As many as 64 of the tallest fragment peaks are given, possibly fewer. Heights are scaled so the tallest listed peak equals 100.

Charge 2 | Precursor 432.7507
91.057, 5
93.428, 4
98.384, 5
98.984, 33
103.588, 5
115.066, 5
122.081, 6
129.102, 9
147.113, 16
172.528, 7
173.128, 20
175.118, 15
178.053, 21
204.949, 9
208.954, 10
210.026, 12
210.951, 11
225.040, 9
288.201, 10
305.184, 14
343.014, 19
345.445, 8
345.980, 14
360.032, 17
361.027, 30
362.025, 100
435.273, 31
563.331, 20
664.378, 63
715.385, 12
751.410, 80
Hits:
#1 LSTQFLR, probability 99%
Mods: none | Elemental formula: C39H65N11O11 | Calculated mass: 863.4865 Da | Matched intensity: 38% | Protein: Putative rRNA methyltransferase (dSpb1, Q9VXK5) | Organism: Drosophila melanogaster | Observed mass: 863.487 Da | Order not shown by the fragments: none
Assignments: 173.128 a2, 175.118 y1, 288.201 y2, 435.273 y3, 563.331 y4, 664.378 y5, 751.410 y6

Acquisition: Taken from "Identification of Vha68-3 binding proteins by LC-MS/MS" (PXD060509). Organism(s): Drosophila melanogaster. The study identifies proteins that bind Vha68-3 in Drosophila S2 cells. HA-tagged Vha68-3 was expressed and immunoprecipitated with anti-HA beads, and bound proteins were identified by label-free LC-MS/MS and compared with a control immunoprecipitation. Recorded for this sample: strain: S2 cell line; material: cells; extract: anti-HA immunoprecipitate, in-gel digest. Enzyme: trypsin. The instrument in this experiment was Orbitrap Fusion Lumos. Charge deconvolution was applied to those fragments whose charge was readable.